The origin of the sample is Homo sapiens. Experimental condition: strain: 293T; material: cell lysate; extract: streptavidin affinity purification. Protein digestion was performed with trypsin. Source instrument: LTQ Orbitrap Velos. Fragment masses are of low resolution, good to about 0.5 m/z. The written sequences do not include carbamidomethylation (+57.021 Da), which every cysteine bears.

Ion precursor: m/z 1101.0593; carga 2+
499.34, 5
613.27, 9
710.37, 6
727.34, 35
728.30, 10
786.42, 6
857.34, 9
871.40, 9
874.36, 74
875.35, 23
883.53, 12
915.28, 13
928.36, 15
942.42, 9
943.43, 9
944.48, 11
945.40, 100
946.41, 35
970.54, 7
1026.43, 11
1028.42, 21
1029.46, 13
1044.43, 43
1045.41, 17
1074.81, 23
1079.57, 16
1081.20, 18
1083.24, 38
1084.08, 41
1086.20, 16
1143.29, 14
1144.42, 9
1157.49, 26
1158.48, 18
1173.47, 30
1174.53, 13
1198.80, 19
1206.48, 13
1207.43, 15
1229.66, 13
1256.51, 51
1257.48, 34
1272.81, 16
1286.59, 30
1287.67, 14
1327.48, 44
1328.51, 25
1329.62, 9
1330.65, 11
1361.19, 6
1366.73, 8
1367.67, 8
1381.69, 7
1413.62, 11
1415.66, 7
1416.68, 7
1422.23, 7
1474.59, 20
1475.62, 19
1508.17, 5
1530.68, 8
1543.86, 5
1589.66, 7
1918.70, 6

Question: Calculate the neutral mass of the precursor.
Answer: By the relation M = (m/z − 1.00728) × 2, M is 2200.104 Da.

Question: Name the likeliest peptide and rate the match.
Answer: LLLEAMDELEVAFNNTNVR(+10) - 99%

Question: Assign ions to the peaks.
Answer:
- y4, 499.34
- y5, 613.27
- y6-NH3, 710.37
- y6, 727.34
- y6 isotope, 728.30
- b7, 786.42
- y7-NH3, 857.34
- y7, 874.36
- y7 isotope, 875.35
- b8, 915.28
- y8-NH3, 928.36
- y8, 945.40
- y8 isotope, 946.41
- y9-H2O, 1026.43
- b9, 1028.42
- b9 isotope, 1029.46
- y9, 1044.43
- y9 isotope, 1045.41
- b10, 1157.49
- b10 isotope, 1158.48
- y10, 1173.47
- y10 isotope, 1174.53
- b11, 1256.51
- b11 isotope, 1257.48
- y11, 1286.59
- y11 isotope, 1287.67
- b12, 1327.48
- b12 isotope, 1328.51
- y12, 1415.66
- y12 isotope, 1416.68
- b13, 1474.59
- b13 isotope, 1475.62
- y13, 1530.68

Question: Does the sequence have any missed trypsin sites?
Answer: Zero.

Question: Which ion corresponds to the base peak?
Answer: Identity of m/z 945.40: y8 - the last 8 residues (AFNNTNVR), charge 1+.